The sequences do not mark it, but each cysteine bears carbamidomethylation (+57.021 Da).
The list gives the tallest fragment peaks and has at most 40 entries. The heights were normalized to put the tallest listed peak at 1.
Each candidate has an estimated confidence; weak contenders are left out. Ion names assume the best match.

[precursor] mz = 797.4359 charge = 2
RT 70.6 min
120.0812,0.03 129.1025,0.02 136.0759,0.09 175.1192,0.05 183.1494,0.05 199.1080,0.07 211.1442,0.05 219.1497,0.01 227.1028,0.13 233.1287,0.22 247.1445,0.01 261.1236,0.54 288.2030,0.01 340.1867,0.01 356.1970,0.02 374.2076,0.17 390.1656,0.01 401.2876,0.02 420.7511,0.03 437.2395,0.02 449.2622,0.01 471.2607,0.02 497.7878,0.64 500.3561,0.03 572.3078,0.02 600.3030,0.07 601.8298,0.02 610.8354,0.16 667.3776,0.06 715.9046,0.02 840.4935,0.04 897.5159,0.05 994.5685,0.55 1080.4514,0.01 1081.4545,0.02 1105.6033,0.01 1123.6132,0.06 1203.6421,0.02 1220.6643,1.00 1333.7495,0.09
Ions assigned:
ion	m/z
immonium Y	136.0759
y1	175.1192
internal PI-28	183.1494
internal PE-28	199.1080
internal PI	211.1442
internal PE	227.1028
a2	233.1287
b2	261.1236
y2	288.2030
internal IPE	340.1867
b3-18	356.1970
b3	374.2076
y3	401.2876
y7^2+	420.7511
internal PIPE	437.2395
y8^2+	449.2622
b4	471.2607
y9^2+	497.7878
y4	500.3561
a5	572.3078
b5	600.3030
y11-18^2+	601.8298
y11^2+	610.8354
y12^2+	667.3776
y13^2+	715.9046
y7	840.4935
y8	897.5159
y9	994.5685
y10-18	1105.6033
y10	1123.6132
y11-17	1203.6421
y11	1220.6643
y12	1333.7495
Proposed peptide: YPIPEPGPNEVLLR
Certainty: 0.99
Modified residues: none
Mass error: +0.6 ppm
Bond coverage: 11 of 13
Order taken from the database: P8-E10

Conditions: Species: Homo sapiens. Sample conditions: material: bladder tissue; method: LC-MS/MS, Q Exactive HF. Fragmentation = HCD.